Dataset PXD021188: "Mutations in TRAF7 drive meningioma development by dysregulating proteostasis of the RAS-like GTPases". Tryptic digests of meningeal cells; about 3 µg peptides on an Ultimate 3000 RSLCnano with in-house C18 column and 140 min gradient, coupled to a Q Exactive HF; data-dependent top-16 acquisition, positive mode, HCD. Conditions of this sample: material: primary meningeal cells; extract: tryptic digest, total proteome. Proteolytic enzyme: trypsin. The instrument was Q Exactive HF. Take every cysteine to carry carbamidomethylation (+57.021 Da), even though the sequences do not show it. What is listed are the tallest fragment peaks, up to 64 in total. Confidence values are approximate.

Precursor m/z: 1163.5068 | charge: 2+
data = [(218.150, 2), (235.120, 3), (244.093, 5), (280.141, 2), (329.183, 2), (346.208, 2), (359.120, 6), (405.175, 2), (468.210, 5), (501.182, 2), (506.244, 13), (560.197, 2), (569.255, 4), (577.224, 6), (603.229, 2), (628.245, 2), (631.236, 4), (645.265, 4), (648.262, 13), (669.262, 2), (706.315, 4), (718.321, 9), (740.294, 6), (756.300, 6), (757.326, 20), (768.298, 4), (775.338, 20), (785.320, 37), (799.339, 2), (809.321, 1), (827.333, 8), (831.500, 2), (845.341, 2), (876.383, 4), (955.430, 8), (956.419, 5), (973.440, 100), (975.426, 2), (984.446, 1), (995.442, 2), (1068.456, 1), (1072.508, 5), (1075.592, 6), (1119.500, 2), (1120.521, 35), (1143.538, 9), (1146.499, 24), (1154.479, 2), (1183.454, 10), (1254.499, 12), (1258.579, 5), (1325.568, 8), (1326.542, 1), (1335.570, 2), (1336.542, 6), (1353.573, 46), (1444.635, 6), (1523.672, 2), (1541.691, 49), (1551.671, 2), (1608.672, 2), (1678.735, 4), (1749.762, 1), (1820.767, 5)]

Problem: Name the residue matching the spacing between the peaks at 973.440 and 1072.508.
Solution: The match is valine (V): gap 99.068, residue mass 99.068.

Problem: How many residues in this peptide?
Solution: 22 residues.

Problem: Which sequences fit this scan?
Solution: NEDFAAHPGEDAVPTGPDCQAK
Match probability: 0.99

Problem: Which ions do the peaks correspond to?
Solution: 218.150 y2; 235.120 int. HP; 244.093 b2; 280.141 int. AAH; 329.183 y3-NH3; 346.208 y3; 359.120 b3; 405.175 int. DFAA; 468.210 int. PTGPD; 506.244 y4; 560.197 b5-NH3; 569.255 int. PGEDAV; 577.224 b5; 631.236 b6-NH3; 648.262 b6; 718.321 y6; 757.326 y7-H2O; 768.298 b7-NH3; 775.338 y7; 785.320 b7; 876.383 y8; 955.430 y9-H2O; 956.419 y9-NH3; 973.440 y9; 984.446 y19²⁺; 1072.508 y10; 1143.538 y11; 1183.454 b11; 1254.499 b12; 1258.579 y12; 1325.568 a13; 1335.570 b13-H2O; 1336.542 b13-NH3; 1353.573 b13; 1444.635 y14; 1523.672 y15-H2O; 1541.691 y15; 1551.671 b15; 1608.672 b16; 1678.735 y16; 1749.762 y17; 1820.767 b18

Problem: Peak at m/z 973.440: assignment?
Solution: m/z 973.440 is labelled y9, which refers to the last 9 residues (PTGPDCQAK), charge 1+.

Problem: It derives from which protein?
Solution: A-kinase anchor protein 12 (AKAP12, Q02952), residues 1461 to 1482.